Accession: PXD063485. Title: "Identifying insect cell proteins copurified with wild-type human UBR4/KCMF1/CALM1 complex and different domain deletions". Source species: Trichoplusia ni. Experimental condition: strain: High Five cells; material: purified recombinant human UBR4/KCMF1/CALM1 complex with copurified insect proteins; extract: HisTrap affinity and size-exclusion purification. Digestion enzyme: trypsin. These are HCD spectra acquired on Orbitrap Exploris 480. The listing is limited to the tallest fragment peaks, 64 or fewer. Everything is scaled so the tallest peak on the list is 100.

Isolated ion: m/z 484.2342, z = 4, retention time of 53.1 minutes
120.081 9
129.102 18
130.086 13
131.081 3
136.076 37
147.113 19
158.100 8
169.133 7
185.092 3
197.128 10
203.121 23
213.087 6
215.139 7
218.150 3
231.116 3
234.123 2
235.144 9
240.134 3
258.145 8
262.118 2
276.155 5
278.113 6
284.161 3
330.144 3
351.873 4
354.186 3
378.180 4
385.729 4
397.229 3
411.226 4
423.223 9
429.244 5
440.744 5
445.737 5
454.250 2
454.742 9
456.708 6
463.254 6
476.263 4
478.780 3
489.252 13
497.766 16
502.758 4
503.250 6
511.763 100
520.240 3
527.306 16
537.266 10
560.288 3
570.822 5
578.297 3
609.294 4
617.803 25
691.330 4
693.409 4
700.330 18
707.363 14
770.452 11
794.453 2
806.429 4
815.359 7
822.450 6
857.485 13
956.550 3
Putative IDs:
1) MRTRYLSNPDYNFEK	0.99
Modified residues: none
Monoisotopic mass: 1932.9152 Da
Error: -3.9 ppm
Backbone bonds with an ion: 9 of 14
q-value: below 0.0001
Protein's organism: Trichoplusia ni
Neutral mass: 1932.908 Da
Order taken from the database: M1-L6
Fragment ions:
120.08,Imm-F
129.10,y1-H2O
130.09,y1-NH3
136.08,Imm-Y
147.11,y1
185.09,int. PD-CO
213.09,int. PD
234.12,int. NF-CO
258.15,y2-H2O
262.12,int. NF
276.16,y2
278.11,int. YN
411.23,b6++
423.22,y3
445.74,b7-H2O++
454.74,b7++
456.71,y7++
502.76,b8-H2O++
503.25,b8-NH3++
511.76,b8++
520.24,y4-NH3
537.27,y4
560.29,b9++
609.29,b10-NH3++
617.80,b10++
691.33,b5-NH3
700.33,y5
815.36,y6